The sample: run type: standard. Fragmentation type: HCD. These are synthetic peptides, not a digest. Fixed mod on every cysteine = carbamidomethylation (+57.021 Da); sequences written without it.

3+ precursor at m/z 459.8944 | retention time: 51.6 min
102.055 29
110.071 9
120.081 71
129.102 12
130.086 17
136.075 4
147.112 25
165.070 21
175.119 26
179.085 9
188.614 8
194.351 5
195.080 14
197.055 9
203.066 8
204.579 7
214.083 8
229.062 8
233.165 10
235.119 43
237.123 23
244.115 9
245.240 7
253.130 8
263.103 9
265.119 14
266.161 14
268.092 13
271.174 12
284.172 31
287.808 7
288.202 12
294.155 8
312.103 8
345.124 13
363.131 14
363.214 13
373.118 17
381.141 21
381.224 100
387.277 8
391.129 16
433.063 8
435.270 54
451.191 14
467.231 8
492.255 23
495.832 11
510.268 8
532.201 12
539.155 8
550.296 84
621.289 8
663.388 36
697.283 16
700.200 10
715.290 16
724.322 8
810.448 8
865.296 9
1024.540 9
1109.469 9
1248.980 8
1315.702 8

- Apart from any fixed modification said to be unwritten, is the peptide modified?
  No, none to report.

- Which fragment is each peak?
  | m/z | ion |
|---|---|
| 175.12 | y1 +R |
| 288.20 | y2 +L |
| 435.27 | y3 +F |
| 550.30 | y4 +D |
| 810.45 | y6 +FL |
| 265.12 | b2 +TY |
| 715.29 | b6 |
| 271.17 | y2-NH3 |
| 697.28 | b6-H2O |
| 237.12 | a2 |
| 120.08 | immonium F |
| 136.08 | immonium Y |

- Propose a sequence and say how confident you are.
  TYDTSFLDFLR
Match probability: 99%
Runners-up: none close

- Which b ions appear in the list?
  b2 and b6.

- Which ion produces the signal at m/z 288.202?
  Peak m/z 288.202 -> y2: the last 2 residues (LR), charge 1+.

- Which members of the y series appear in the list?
  y1, y2, y3, y4 and y6.

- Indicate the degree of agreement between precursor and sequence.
  Compared with the calculated m/z (459.8944), the error amounts to +0.1 ppm.